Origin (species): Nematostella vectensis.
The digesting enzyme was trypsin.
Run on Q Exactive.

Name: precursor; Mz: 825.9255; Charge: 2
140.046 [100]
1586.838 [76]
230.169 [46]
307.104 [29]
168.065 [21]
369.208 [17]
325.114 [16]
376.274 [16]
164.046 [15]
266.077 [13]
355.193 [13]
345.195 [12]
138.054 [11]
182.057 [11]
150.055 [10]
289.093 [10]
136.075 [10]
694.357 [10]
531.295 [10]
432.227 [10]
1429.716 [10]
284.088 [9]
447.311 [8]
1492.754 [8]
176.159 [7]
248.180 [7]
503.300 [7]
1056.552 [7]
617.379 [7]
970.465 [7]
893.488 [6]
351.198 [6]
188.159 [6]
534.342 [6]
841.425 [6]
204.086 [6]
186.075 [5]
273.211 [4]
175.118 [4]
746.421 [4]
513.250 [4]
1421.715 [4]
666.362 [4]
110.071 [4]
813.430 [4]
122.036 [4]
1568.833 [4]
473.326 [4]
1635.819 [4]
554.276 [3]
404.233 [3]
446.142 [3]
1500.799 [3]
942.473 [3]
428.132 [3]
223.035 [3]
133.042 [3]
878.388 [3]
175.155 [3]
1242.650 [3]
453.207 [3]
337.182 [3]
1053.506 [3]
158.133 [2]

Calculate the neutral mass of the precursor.
Computed: 1649.836 Da. Method: (m/z − 1.00728) × 2.

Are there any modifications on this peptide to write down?
Modified: yes (a TMT 6/10/11-plex tag on the N-terminus, oxidation on M7 and a TMT 6/10/11-plex tag on K10).

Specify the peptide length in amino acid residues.
Residue count: 10.

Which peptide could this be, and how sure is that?
[+229.1629]-DSVYFEM[+15.9949]SAK[+229.1629]
Est. probability: 0.99
Not ruled out: none close

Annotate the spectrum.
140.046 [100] n/a
1586.838 [76] n/a
230.169 [46] intact tag
307.104 [29] n/a
168.065 [21] n/a
369.208 [17] n/a
325.114 [16] n/a
376.274 [16] y1
164.046 [15] n/a
266.077 [13] n/a
355.193 [13] n/a
345.195 [12] b1
138.054 [11] n/a
182.057 [11] n/a
150.055 [10] n/a
289.093 [10] n/a
136.075 [10] Imm-Y
694.357 [10] b4
531.295 [10] b3
432.227 [10] b2
1429.716 [10] n/a
284.088 [9] n/a
447.311 [8] y2
1492.754 [8] n/a
176.159 [7] n/a
248.180 [7] n/a
503.300 [7] a3
1056.552 [7] y7-CH4SO
617.379 [7] y4-CH4SO
970.465 [7] b6
893.488 [6] y6-CH4SO
351.198 [6] n/a
188.159 [6] n/a
534.342 [6] y3
841.425 [6] b5
204.086 [6] n/a
186.075 [5] n/a
273.211 [4] n/a
175.118 [4] n/a
746.421 [4] y5-CH4SO
513.250 [4] n/a
1421.715 [4] n/a
666.362 [4] a4
110.071 [4] n/a
813.430 [4] a5
122.036 [4] n/a
1568.833 [4] n/a
473.326 [4] n/a
1635.819 [4] n/a
554.276 [3] n/a
404.233 [3] a2
446.142 [3] n/a
1500.799 [3] n/a
942.473 [3] a6
428.132 [3] n/a
223.035 [3] n/a
133.042 [3] n/a
878.388 [3] n/a
175.155 [3] n/a
1242.650 [3] y9-CH4SO
453.207 [3] n/a
337.182 [3] n/a
1053.506 [3] b7-CH4SO
158.133 [2] n/a

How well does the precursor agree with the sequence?
A theoretical m/z of 825.9261 puts the error at -0.7 ppm.

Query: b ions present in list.
b1, b2, b3, b4, b5 and b6.